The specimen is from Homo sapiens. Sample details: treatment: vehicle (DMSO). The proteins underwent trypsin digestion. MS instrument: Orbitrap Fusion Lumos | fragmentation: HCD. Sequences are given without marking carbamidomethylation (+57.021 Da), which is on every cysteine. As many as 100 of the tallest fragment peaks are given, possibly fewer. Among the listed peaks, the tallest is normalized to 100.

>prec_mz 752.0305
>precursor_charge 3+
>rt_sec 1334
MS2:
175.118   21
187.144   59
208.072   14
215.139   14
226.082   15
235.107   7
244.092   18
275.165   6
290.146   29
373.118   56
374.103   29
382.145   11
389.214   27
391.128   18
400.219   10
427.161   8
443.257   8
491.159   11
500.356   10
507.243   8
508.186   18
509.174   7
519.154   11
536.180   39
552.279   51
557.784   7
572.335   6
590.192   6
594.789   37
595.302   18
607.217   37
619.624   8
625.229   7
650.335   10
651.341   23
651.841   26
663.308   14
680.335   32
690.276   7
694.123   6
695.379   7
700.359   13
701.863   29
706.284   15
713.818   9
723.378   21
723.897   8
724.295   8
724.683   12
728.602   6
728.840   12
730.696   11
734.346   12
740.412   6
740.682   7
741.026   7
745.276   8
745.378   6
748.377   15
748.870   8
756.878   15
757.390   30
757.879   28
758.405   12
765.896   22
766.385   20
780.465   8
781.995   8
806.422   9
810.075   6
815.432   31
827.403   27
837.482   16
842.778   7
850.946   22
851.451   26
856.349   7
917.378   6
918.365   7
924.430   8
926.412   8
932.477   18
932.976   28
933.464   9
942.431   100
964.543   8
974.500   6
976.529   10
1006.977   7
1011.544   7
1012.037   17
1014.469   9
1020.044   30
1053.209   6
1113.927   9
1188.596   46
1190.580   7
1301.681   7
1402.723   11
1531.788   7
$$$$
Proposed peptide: unassigned
Observed mass: 2253.070 Da